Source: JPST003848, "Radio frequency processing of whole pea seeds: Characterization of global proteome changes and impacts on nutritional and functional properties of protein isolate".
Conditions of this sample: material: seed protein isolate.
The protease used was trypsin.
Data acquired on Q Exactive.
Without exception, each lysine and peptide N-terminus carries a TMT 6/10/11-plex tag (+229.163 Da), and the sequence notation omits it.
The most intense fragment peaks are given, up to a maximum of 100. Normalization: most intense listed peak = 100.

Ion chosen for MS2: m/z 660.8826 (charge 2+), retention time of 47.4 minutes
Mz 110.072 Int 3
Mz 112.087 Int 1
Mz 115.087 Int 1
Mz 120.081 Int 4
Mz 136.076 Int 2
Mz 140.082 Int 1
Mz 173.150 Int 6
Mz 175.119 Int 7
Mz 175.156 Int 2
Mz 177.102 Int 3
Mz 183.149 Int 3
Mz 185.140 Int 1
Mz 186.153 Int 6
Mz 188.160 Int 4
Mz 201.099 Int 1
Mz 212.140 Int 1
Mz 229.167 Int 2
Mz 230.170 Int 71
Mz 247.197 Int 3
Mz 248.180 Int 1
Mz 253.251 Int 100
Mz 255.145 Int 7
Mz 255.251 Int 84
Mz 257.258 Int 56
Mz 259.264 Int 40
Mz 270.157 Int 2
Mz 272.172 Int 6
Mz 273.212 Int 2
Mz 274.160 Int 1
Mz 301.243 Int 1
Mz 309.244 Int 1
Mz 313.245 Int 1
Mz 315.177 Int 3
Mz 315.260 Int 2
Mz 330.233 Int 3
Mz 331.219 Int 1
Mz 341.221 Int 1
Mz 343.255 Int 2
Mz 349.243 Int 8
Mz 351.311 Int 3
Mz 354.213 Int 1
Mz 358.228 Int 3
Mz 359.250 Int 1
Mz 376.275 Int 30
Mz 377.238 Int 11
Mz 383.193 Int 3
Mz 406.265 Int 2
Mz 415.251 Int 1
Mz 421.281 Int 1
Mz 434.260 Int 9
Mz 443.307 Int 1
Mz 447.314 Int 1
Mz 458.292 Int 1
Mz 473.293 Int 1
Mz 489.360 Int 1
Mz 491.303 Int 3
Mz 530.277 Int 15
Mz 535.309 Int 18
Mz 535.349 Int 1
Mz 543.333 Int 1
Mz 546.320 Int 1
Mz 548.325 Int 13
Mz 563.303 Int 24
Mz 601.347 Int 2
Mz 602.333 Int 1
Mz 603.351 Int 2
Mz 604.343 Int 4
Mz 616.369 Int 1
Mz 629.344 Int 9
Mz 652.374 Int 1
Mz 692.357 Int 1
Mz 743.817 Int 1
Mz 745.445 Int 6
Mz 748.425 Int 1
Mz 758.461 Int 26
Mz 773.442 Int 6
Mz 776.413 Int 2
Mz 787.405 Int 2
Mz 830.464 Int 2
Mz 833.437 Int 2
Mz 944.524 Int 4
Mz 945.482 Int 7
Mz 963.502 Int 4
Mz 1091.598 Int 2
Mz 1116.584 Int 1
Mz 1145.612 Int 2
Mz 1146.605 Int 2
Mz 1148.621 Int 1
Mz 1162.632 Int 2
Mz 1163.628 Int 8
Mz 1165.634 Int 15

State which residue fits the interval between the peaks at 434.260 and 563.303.
Peak-to-peak difference 129.043; matches glutamate (E), residue mass 129.043.

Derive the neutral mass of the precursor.
1319.751 Da. Working: subtract the proton mass 1.00728 from the m/z, then multiply by 2.

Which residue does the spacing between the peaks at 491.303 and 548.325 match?
The distance between the peaks is 57.022, which fits the residue mass of glycine (G), 57.021.

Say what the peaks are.
immonium F (120.08) | cleaved tag (230.17) | a1 (349.24) | y1-NH3 (359.25) | y1 (376.28) | b1 (377.24) | int. PIGD (383.19) | a2 (406.27) | b2 (434.26) | y2-H2O (473.29) | y2 (491.30) | a3 (535.31) | y3 (548.33) | b3 (563.30) | parent-NH3++ (652.37) | a5 (745.45) | y5 (758.46) | b5 (773.44) | b6 (830.46) | y7 (944.52) | b7 (945.48)

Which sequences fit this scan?
FGEPIGDK, high, 99%

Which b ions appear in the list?
b1, b2, b3, b5, b6 and b7.